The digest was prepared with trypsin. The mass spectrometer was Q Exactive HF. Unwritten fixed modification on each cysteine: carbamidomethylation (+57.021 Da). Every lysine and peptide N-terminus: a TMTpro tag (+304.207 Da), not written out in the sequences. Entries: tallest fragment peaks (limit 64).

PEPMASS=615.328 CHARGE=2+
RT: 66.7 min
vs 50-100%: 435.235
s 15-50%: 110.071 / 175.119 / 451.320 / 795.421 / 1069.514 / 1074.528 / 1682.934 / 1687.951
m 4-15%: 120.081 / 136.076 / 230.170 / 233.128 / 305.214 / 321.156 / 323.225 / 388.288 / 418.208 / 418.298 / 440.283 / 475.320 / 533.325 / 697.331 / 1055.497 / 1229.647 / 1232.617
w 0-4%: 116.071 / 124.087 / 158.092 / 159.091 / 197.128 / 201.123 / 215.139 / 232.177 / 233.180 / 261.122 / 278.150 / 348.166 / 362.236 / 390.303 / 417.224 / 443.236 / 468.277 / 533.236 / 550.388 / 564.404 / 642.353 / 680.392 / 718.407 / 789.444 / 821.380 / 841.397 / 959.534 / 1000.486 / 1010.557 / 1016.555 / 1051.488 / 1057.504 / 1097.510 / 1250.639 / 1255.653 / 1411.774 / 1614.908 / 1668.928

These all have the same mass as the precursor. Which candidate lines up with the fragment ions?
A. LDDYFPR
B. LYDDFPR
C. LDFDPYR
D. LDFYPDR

Best fit: C
Looking at matched b and y ions, we get 4 for A, 2 for B, 7 for C and 5 for D.

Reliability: fairly high, 95%
Ions assigned: 175.119: y1, 435.235: y3, 697.331: y5, 418.298: b1, 533.325: b2, 680.392: b3, 795.421: b4, 158.092: y1-NH3, 321.156: y2-NH3, 417.224: y3-H2O, 418.208: y3-NH3, 533.236: y4-NH3, 390.303: a1, 1229.647: precursor, 233.128: int(PY-CO), 261.122: int(PY), 120.081: imm. F, 136.076: imm. Y, 305.214: intact tag